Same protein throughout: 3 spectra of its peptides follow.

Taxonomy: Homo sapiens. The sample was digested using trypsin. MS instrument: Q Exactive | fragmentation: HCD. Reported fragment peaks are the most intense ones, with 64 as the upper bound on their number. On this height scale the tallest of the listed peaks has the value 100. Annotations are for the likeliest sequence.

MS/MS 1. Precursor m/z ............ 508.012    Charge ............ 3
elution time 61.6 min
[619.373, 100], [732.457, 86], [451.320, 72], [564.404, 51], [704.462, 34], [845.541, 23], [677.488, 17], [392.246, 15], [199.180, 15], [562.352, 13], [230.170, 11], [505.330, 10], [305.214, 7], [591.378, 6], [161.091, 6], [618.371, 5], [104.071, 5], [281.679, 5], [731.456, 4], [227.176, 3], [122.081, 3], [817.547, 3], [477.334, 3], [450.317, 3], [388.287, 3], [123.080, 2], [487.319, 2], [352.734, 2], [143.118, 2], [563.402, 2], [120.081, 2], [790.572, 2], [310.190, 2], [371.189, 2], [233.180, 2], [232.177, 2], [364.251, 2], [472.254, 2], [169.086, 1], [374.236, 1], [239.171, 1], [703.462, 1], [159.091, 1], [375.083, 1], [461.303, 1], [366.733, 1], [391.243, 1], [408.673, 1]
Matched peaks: 451.320 [y1] | 564.404 [y2] | 677.488 [y3] | 790.572 [y4] | 392.246 [b1] | 505.330 [b2] | 562.352 [b3] | 619.373 [b4] | 732.457 [b5] | 845.541 [b6] | 487.319 [b2-H2O] | 364.251 [a1] | 477.334 [a2] | 591.378 [a4] | 704.462 [a5] | 817.547 [a6] | 199.180 [internal II-CO] | 227.176 [internal II] | 305.214 [cleaved tag]
Assignment: [+304.2071]-SIGGIIILK[+304.2071]
Certainty: almost certain

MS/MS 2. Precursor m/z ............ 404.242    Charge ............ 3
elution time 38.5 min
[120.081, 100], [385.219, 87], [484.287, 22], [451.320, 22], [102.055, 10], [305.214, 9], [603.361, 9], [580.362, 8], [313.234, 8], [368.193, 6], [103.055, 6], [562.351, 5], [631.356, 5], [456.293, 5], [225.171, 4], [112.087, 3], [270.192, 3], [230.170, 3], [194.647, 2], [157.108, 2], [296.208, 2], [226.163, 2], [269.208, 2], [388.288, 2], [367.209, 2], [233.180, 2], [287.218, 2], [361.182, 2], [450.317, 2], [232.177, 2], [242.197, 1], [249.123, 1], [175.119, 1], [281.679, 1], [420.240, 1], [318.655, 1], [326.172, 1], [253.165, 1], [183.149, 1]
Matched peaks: 451.320 [y1] | 226.163 [y1++] | 580.362 [y2] | 270.192 [b2] | 385.219 [b3] | 484.287 [b4] | 631.356 [b5] | 562.351 [y2-H2O] | 281.679 [y2-H2O++] | 253.165 [b2-NH3] | 367.209 [b3-H2O] | 368.193 [b3-NH3] | 242.197 [a2] | 456.293 [a4] | 603.361 [a5] | 102.055 [imm. E] | 112.087 [imm. R-NH3] | 120.081 [imm. F] | 305.214 [cleaved tag]
Assignment: RLDVFEK[+304.2071]
Certainty: almost certain

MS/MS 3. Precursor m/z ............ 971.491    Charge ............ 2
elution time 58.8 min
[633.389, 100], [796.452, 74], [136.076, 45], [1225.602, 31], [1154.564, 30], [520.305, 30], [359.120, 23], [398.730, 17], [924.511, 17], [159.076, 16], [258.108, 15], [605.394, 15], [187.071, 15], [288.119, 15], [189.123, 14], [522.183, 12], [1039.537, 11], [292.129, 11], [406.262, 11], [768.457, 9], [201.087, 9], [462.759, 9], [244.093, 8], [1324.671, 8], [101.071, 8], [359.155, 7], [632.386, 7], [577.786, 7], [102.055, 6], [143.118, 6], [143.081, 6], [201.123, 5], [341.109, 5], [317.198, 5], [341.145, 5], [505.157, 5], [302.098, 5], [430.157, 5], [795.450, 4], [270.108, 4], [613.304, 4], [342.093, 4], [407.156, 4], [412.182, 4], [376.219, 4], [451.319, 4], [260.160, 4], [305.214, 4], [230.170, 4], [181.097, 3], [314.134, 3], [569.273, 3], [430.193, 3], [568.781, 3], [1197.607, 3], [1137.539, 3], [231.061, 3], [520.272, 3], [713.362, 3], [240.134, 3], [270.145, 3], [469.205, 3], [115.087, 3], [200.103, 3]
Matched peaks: 189.123 [y2] | 260.160 [y3] | 406.262 [b1] | 520.305 [b2] | 633.389 [b3] | 796.452 [b4] | 924.511 [b5] | 1039.537 [b6] | 1154.564 [b7] | 1225.602 [b8] | 1324.671 [b9] | 1137.539 [b7-NH3] | 605.394 [a3] | 768.457 [a4] | 1197.607 [a8] | 115.087 [internal AA-CO] | 143.081 [internal AA] | 159.076 [internal TG] | 187.071 [internal DA] | 200.103 [internal AAG] | 201.087 [internal EA] | 201.123 [internal VT] | 231.061 [internal DD] | 244.093 [internal QD] | 258.108 [internal GEA] | 270.108 [internal TGE-H2O] | 288.119 [internal TGE] | 292.129 [internal YQ] | 302.098 [internal DDA] | 359.120 [internal QDD] | 359.155 [internal TGEA] | 407.156 [internal YQD] | 430.157 [internal QDDA] | 522.183 [internal YQDD] | 101.071 [imm. Q] | 102.055 [imm. E] | 136.076 [imm. Y] | 305.214 [cleaved tag]
Assignment: [+304.2071]-TNLYQDDAVTGEAAGL
Certainty: almost certain

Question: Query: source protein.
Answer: 26S proteasome non-ATPase regulatory subunit 1 (PSMD1, Q99460).

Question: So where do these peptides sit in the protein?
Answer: RLDVFEK (159-165), TNLYQDDAVTGEAAGL (499-514), SIGGIIILK (907-915).

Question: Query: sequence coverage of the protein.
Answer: Coverage: 32 of 953 residues, 3%.